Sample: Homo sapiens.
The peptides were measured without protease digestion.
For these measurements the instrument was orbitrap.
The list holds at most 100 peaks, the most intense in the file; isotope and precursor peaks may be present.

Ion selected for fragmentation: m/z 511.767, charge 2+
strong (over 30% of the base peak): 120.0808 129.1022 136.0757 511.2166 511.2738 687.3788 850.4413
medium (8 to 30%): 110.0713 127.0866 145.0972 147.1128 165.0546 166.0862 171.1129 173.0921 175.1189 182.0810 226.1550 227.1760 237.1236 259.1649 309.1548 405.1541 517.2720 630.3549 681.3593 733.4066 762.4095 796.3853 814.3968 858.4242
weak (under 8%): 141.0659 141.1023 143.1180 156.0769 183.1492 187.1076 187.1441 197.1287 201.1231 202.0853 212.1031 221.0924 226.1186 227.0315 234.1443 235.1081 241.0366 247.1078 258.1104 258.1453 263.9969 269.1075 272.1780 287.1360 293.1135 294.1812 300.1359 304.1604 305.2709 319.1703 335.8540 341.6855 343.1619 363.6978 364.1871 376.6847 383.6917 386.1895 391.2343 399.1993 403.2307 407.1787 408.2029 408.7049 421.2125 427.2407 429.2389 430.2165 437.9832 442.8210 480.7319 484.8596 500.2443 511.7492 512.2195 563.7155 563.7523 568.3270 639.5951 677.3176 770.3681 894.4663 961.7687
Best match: ATYGLNVER - almost certain
Mods: none
Theoretical neutral mass: 1021.5193 Da
Matched intensity: 26%
Bonds covered: 7 of 8
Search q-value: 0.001
Order taken from the database: A1-T2
Fragment matches: {"175.1189": "y1", "304.1604": "y2", "403.2307": "y3", "517.2720": "y4", "630.3549": "y5", "687.3788": "y6", "850.4413": "y7", "173.0921": "b2", "287.1360": "y2-NH3", "500.2443": "y4-NH3", "145.0972": "a2", "343.1619": "int. NVE", "136.0757": "Y immonium"}